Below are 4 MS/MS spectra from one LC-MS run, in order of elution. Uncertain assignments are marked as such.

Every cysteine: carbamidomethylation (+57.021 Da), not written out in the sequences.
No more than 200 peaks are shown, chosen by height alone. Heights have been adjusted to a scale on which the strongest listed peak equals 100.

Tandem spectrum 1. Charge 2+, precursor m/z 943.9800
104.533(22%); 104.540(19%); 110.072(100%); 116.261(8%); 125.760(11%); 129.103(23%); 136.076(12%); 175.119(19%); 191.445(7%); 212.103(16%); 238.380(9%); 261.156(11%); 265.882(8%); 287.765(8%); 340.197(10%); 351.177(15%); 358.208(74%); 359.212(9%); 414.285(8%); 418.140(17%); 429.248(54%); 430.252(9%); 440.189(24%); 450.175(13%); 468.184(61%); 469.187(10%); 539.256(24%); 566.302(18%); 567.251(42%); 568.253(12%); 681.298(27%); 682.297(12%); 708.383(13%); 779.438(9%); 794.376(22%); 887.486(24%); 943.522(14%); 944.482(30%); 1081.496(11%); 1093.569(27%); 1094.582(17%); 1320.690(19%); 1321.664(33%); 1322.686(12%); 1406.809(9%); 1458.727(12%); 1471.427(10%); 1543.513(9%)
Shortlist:
1) DGGTHVNISGAAVAAHAPNK 0.90
What each peak is:
* 261.156 = y2
* 358.208 = y3
* 429.248 = y4
* 566.302 = y5
* 708.383 = y7
* 1093.569 = y12
* 1320.690 = y14
* 468.184 = b5
* 567.251 = b6
* 681.298 = b7
* 794.376 = b8
* 1321.664 = b15
* 1458.727 = b16
* 129.103 = y1-H2O
* 340.197 = y3-H2O
* 450.175 = b5-H2O
* 440.189 = a5
* 539.256 = a6
* 212.103 = internal-PN
* 351.177 = internal-HVN
* 110.072 = Imm-H
* 359.212 = y3+i
* 430.252 = y4+i
* 469.187 = b5+i
* 568.253 = b6+i
* 682.297 = b7+i
* 1094.582 = y12+i

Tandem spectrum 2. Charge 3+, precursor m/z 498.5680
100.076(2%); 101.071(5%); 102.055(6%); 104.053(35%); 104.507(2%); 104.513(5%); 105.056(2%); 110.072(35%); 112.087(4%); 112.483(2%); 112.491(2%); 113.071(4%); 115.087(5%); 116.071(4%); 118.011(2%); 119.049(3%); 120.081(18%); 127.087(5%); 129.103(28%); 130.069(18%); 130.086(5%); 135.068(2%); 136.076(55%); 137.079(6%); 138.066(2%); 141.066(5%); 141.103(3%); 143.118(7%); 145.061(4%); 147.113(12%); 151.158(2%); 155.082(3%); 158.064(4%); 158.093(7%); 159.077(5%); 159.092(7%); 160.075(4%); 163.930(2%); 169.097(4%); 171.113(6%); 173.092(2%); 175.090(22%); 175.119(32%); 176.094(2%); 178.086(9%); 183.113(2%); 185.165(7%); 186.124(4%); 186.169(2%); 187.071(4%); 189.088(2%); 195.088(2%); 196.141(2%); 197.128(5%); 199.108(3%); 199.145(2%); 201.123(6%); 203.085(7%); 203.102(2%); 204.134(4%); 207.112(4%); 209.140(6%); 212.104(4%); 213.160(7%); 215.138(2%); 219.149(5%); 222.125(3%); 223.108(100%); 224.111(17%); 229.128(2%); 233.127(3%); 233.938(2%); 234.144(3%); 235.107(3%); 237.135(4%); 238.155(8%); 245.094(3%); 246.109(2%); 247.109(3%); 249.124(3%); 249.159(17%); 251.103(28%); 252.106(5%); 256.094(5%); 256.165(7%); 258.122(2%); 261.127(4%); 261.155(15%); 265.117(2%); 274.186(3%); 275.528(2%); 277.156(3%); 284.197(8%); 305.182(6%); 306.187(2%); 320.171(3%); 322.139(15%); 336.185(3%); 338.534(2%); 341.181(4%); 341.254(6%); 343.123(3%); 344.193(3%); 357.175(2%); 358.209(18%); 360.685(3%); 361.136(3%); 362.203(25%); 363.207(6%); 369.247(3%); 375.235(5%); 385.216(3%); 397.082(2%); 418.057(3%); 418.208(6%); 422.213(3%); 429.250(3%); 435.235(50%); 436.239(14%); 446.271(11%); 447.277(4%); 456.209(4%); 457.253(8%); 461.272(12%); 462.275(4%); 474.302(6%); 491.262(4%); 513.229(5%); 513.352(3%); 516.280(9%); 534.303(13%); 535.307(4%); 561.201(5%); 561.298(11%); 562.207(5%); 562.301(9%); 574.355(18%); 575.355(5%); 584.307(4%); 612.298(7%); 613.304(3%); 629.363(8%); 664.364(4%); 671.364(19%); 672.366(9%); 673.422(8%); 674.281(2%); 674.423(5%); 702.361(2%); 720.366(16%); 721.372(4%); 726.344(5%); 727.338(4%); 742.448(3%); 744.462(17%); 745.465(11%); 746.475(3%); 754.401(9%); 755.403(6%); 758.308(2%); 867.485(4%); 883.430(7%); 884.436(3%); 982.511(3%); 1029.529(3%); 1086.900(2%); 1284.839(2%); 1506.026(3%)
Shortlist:
1) MASGTDLM(ox)HVPYR 0.80
2) M(ox)ASGTDLMHVPYR 0.05
What each peak is (best match):
* 175.119 = y1
* 435.235 = y3
* 534.303 = y4
* 671.364 = y5
* 336.185 = y5^2
* 203.085 = b2
* 158.093 = y1-NH3
* 320.171 = y2-H2O
* 418.208 = y3-NH3
* 754.401 = y6-CH4SO
* 867.485 = y7-CH4SO
* 982.511 = y8-CH4SO
* 175.090 = a2
* 246.109 = internal-SGT
* 361.136 = internal-SGTD
* 104.053 = Imm-M
* 110.072 = Imm-H
* 112.087 = Imm-R-NH3
* 136.076 = Imm-Y
* 105.056 = Imm-M+i
* 137.079 = Imm-Y+i
* 176.094 = a2+i
* 436.239 = y3+i
* 535.307 = y4+i
* 672.366 = y5+i
* 755.403 = y6-CH4SO+i

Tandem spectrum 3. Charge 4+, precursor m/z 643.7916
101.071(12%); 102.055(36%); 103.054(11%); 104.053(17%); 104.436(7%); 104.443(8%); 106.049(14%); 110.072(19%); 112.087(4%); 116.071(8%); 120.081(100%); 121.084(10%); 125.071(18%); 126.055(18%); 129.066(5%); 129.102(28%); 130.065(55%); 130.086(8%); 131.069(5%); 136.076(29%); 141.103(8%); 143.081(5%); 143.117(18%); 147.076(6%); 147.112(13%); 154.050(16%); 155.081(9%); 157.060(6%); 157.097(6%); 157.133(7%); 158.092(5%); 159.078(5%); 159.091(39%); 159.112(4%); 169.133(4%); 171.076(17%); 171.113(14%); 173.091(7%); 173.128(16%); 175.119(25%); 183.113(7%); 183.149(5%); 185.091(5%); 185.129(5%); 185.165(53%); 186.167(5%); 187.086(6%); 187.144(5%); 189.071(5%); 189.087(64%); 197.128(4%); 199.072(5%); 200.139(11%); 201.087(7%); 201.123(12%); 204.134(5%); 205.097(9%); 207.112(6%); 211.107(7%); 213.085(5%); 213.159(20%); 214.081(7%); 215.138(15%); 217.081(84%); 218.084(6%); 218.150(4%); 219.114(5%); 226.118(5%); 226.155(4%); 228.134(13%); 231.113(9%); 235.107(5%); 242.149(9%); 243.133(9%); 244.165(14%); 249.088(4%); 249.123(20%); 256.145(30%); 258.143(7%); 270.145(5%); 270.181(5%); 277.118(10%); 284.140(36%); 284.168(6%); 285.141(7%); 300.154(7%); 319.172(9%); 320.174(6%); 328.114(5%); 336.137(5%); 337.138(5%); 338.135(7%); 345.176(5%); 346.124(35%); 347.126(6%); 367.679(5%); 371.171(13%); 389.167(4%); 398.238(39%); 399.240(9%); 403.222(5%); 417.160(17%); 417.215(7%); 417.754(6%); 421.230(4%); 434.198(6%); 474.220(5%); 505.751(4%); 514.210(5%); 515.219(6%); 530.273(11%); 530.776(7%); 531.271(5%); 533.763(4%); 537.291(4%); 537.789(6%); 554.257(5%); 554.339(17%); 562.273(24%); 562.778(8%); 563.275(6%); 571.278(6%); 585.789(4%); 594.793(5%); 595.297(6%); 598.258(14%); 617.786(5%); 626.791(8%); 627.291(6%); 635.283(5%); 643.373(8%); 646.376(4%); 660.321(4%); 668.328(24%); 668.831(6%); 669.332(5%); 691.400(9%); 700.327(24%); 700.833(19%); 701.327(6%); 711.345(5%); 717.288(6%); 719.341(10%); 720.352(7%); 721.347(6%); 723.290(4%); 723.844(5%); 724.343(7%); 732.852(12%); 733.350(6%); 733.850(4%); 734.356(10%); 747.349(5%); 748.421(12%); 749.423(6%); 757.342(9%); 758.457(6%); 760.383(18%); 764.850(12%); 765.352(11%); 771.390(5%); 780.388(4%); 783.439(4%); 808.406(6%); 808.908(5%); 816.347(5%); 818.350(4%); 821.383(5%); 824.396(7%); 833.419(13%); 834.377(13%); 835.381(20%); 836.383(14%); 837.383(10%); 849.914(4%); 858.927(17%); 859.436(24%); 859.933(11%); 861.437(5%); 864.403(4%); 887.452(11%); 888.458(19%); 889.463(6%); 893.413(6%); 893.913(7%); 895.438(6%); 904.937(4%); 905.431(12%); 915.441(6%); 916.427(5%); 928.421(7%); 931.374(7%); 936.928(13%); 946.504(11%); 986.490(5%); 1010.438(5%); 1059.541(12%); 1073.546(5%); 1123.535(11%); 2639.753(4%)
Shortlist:
1) SEEAPWSSGLEFEGGNM(ox)GHRPGPK 0.99
What each peak is:
* 147.112 = y1
* 244.165 = y2
* 398.238 = y4
* 554.339 = y5
* 691.400 = y6
* 748.421 = y7
* 533.763 = y10^2
* 1123.535 = y11
* 562.273 = y11^2
* 626.791 = y12^2
* 700.327 = y13^2
* 764.850 = y14^2
* 893.413 = y17^2
* 936.928 = y18^2
* 719.341 = y20^3
* 217.081 = b2
* 346.124 = b3
* 417.160 = b4
* 514.210 = b5
* 931.374 = b9
* 129.102 = y1-H2O
* 130.086 = y1-NH3
* 226.155 = y2-H2O
* 1059.541 = y11-CH4SO
* 530.273 = y11-CH4SO^2
* 594.793 = y12-CH4SO^2
* 617.786 = y12-H2O^2
* 668.328 = y13-CH4SO^2
* 732.852 = y14-CH4SO^2
* 904.937 = y18-CH4SO^2
* 928.421 = y18-NH3^2
* 199.072 = b2-H2O
* 328.114 = b3-H2O
* 189.087 = a2
* 389.167 = a4
* 258.143 = internal-SGL
* 300.154 = internal-GLE
* 345.176 = internal-SSGL
* 371.171 = internal-PWS
* 515.219 = internal-PWSSG
* 102.055 = Imm-E
* 104.053 = Imm-M
* 110.072 = Imm-H
* 112.087 = Imm-R-NH3
* 120.081 = Imm-F
* 159.091 = Imm-W
* 121.084 = Imm-F+i
* 218.084 = b2+i
* 347.126 = b3+i
* 399.240 = y4+i
* 530.776 = y11-CH4SO^2+i
* 562.778 = y11^2+i
* 563.275 = y11^2+2i
* 595.297 = y12-CH4SO^2+i
* 627.291 = y12^2+i
* 668.831 = y13-CH4SO^2+i
* 669.332 = y13-CH4SO^2+2i
* 700.833 = y13^2+i
* 733.350 = y14-CH4SO^2+i
* 733.850 = y14-CH4SO^2+2i
* 749.423 = y7+i
* 765.352 = y14^2+i
* 893.913 = y17^2+i

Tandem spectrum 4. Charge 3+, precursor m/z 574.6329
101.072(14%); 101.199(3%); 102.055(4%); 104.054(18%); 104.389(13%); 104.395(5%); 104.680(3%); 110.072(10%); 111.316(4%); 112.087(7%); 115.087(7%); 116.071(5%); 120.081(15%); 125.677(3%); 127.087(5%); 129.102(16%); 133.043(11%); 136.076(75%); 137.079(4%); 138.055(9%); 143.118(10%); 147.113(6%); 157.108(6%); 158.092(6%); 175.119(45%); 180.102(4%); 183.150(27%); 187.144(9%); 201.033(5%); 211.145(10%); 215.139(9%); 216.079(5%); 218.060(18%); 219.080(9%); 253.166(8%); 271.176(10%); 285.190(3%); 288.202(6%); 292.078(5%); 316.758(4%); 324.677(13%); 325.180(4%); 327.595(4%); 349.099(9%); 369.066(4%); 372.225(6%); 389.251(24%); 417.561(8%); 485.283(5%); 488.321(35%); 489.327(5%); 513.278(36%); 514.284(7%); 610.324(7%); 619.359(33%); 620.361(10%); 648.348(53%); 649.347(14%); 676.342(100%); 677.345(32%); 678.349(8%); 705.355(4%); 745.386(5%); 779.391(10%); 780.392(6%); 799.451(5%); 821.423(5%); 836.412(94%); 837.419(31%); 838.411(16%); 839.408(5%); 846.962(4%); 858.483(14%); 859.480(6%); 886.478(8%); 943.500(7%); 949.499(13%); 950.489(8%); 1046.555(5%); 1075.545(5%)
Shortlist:
1) IRENYPIGCMVTLR 0.99
What each peak is:
* 175.119 = y1
* 288.202 = y2
* 389.251 = y3
* 488.321 = y4
* 619.359 = y5
* 779.391 = y6
* 836.412 = y7
* 949.499 = y8
* 1046.555 = y9
* 513.278 = b4
* 676.342 = b5
* 886.478 = b7
* 943.500 = b8
* 157.108 = y1-H2O
* 158.092 = y1-NH3
* 271.176 = y2-NH3
* 372.225 = y3-NH3
* 253.166 = b2-NH3
* 127.087 = b2-NH3^2
* 485.283 = a4
* 648.348 = a5
* 858.483 = a7
* 183.150 = internal-PI-CO
* 187.144 = internal-TL-CO
* 211.145 = internal-PI
* 215.139 = internal-TL
* 218.060 = internal-GC
* 292.078 = internal-CM
* 349.099 = internal-GCM
* 102.055 = Imm-E
* 104.054 = Imm-M
* 112.087 = Imm-R-NH3
* 133.043 = Imm-C(cam)
* 136.076 = Imm-Y
* 137.079 = Imm-Y+i
* 489.327 = y4+i
* 514.284 = b4+i
* 620.361 = y5+i
* 649.347 = a5+i
* 677.345 = b5+i
* 678.349 = b5+2i
* 780.392 = y6+i
* 837.419 = y7+i
* 859.480 = a7+i

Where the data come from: Taxonomy: Bordetella bronchiseptica. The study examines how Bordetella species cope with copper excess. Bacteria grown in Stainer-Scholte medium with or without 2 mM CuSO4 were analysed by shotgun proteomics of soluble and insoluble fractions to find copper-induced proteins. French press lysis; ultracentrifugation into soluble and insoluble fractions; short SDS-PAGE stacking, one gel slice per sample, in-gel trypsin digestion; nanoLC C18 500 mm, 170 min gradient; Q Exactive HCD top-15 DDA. Sample conditions: material: cells; medium: Stainer-Scholte medium. Proteins were proteolysed with trypsin. The mass spectrometer used for acquisition was Q Exactive.